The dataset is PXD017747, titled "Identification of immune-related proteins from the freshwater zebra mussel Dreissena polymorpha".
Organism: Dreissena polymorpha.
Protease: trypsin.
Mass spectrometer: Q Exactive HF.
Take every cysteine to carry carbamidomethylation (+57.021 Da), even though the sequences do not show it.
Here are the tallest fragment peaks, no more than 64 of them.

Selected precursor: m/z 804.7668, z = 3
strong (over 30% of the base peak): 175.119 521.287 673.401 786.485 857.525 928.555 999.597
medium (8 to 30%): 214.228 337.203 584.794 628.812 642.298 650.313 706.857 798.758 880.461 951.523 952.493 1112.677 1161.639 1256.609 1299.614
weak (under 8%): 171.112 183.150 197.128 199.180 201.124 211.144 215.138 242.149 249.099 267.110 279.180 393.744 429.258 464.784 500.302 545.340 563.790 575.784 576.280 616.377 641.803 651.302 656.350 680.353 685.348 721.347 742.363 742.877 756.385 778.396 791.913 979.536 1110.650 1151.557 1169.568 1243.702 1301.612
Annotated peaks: y1+ 175.119 | y4+ 545.340 | y5+ 616.377 | y6+ 673.401 | y6++ 337.203 | y7+ 786.485 | y7++ 393.744 | y8+ 857.525 | y8++ 429.258 | y9+ 928.555 | y9++ 464.784 | y10+ 999.597 | y10++ 500.302 | y11+ 1112.677 | y12+ 1243.702 | b5+ 521.287 | b10+ 1169.568 | b13++ 742.877 | b14++ 778.396 | b3-H2O+ 279.180 | b10-H2O+ 1151.557 | b10-H2O++ 576.280 | b11-H2O++ 641.803 | b11-NH3++ 642.298 | precursor-H2O+++ 798.758 | int(LG) 171.112 | int(ALG) 242.149
Proposed sequence: KPASHPKYSE[Carboxy]MIAAALGALKER 80%
Precursor neutral mass: 2411.279 Da